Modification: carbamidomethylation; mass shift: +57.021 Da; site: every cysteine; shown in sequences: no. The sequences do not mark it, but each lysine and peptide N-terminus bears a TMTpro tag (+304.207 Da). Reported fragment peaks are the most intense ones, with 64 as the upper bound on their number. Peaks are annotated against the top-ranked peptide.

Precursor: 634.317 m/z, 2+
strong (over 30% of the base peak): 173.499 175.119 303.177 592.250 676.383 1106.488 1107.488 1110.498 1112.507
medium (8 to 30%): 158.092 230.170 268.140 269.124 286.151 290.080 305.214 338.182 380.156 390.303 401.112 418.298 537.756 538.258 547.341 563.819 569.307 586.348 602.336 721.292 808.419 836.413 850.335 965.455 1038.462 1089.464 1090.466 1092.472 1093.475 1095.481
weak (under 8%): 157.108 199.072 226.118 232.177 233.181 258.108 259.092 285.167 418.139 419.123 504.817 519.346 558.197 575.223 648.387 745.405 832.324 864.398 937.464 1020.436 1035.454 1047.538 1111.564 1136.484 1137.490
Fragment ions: 157.108 = y1-H2O; 158.092 = y1-NH3; 175.119 = y1; 285.167 = y2-H2O; 286.151 = y2-NH3; 303.177 = y2; 305.214 = cleaved tag; 390.303 = a1; 401.112 = int EEC-H2O; 418.139 = int CEQ; 418.298 = b1; 419.123 = int EEC; 519.346 = a2; 547.341 = b2; 575.223 = y4-NH3; 592.250 = y4; 648.387 = a3; 676.383 = b3; 721.292 = y5; 808.419 = a4; 832.324 = y6-H2O; 836.413 = b4; 850.335 = y6; 937.464 = a5; 965.455 = b5
Shortlist:
- LEECEQR (secure, 98%)
Mods: only the fixed ones | Monoisotopic mass: 1266.6199 Da | Matched intensity: 44% | Cleavages seen: 6 of 6 | Precursor neutral mass: 1266.619 Da | Stretches of unproven order: none

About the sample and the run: Taxonomy: Rattus norvegicus. Recorded for this sample: material: whole brain. Digested with trypsin. Spectra were recorded on Orbitrap Fusion using HCD fragmentation.